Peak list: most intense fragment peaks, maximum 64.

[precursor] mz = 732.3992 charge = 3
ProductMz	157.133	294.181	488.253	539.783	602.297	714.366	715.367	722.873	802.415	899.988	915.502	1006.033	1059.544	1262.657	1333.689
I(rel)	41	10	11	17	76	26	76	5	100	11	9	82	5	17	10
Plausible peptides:
#1 ALPDNRVLGLSGSLSINANQR: high
Formula: C92H159N31O31; Precursor mass error: -2.8 ppm; Intensity explained: 86%; Backbone bonds with an ion: 8 of 20; Protein: Lipoprotein (PP_1325, Q88N87); Species: Pseudomonas putida; Precursor neutral mass: 2194.176 Da
Annotated peaks: [(488.253, "y4"), (602.297, "y5"), (715.367, "y6"), (802.415, "y7"), (915.502, "y8"), (1059.544, "y10"), (899.988, "y17^2"), (1006.033, "y19^2"), (1262.657, "b13-H2O"), (157.133, "a2")]

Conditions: Sample source (organism): Pseudomonas putida KT2440. Recorded for this sample: strain: PaW85 (KT2440 isogenic); material: whole cells; genotype: rluA deletion; medium: M9 glucose + casamino acids; time: mid-log phase. The protein sample was treated with trypsin for digestion. Instrument of acquisition: LTQ Orbitrap XL.